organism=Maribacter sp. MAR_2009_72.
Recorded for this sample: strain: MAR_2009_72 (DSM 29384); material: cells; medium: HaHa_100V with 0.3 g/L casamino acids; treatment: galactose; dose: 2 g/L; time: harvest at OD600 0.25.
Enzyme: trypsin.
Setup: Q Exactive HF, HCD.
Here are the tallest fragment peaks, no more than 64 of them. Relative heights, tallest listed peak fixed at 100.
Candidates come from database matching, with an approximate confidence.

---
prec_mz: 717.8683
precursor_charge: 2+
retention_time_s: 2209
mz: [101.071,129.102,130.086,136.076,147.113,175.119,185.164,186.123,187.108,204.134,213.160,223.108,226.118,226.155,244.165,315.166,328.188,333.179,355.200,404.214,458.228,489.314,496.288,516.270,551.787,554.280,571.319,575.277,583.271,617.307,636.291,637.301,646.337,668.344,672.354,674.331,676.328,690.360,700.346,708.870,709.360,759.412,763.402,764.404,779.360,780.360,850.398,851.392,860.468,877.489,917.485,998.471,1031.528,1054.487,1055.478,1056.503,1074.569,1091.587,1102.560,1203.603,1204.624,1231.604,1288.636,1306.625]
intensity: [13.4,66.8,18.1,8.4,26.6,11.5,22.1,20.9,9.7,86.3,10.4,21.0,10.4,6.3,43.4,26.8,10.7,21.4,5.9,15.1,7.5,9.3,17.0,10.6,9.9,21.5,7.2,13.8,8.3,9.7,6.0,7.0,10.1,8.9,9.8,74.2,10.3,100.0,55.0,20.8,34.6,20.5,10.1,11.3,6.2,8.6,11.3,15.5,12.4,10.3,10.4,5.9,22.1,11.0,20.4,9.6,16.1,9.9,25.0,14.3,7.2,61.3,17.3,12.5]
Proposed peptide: VIDRFQTGNAEGK
P(correct): 99%
Mods: none | Theoretical neutral mass: 1433.7263 Da | Error: -3.0 ppm | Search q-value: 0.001 | Neutral mass: 1433.722 Da | Specificity: one end was not made by the enzyme | Order not shown by the fragments: R4-Q6
What each peak is: y1+ +K at 147.113, y2+ +G at 204.134, y3+ +E at 333.179, y4+ +A at 404.214, y6+ +GN at 575.277, y7+ +T at 676.328, y10++ +RFQ at 554.280, y12++ +ID at 668.344, b2+ +VI at 213.160, b3+ +D at 328.188, b6+ +RFQ at 759.412, b7+ +T at 860.468, b8+ +G at 917.485, b9+ +N at 1031.528, b9++ at 516.270, b10+ +A at 1102.560, b10++ at 551.787, b11+ +E at 1231.604, b12+ +G at 1288.636, y1-H2O+ at 129.102, y1-NH3+ at 130.086, y2-H2O+ at 186.123, y2-NH3+ at 187.108, y3-H2O+ at 315.166, a2+ at 185.164, a10+ at 1074.569, p-H2O++ at 708.870, p-NH3++ at 709.360, imm(Q) at 101.071